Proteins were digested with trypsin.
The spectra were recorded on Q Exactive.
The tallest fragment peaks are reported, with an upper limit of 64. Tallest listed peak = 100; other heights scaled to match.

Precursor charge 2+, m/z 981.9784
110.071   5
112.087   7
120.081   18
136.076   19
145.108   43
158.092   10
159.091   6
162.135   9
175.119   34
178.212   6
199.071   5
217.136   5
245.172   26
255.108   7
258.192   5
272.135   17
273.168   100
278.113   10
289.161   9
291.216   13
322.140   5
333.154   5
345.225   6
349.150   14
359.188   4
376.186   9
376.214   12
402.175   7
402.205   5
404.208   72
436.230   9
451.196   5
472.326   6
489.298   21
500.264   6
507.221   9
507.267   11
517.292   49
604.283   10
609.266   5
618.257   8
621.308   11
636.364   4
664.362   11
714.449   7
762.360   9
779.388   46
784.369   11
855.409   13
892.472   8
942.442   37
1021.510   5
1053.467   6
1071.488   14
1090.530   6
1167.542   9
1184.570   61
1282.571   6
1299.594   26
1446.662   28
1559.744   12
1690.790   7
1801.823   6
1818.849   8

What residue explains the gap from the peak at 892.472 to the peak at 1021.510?
Difference 129.038, in line with glutamate (E) (residue mass 129.043).

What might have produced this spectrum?
[+144.1021]-QMLFDLESAYNAFNR (99%)

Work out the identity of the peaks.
{"R-17 immonium": 112.087, "F immonium": 120.081, "Y immonium": 136.076, "tag ion": 145.108, "y1-17": 158.092, "y1": 175.119, "a1": 245.172, "y2-17": 272.135, "b1": 273.168, "int YN": 278.113, "y2": 289.161, "int SAY": 322.140, "int NAF": 333.154, "int AYN": 349.150, "int LFD": 376.186, "a2": 376.214, "b2": 404.208, "y3": 436.230, "a3": 489.298, "b3-17": 500.264, "y4": 507.267, "b3": 517.292, "y5-17": 604.283, "y5": 621.308, "a4": 636.364, "b4": 664.362, "b5-17": 762.360, "b5": 779.388, "y6": 784.369, "y7": 855.409, "b6": 892.472, "y8": 942.442, "b7": 1021.510, "y9-18": 1053.467, "y9": 1071.488, "b8-18": 1090.530, "y10-17": 1167.542, "y10": 1184.570, "y11-17": 1282.571, "y11": 1299.594, "y12": 1446.662, "y13": 1559.744, "y14": 1690.790}

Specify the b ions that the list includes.
b1, b2, b3, b4, b5, b6 and b7.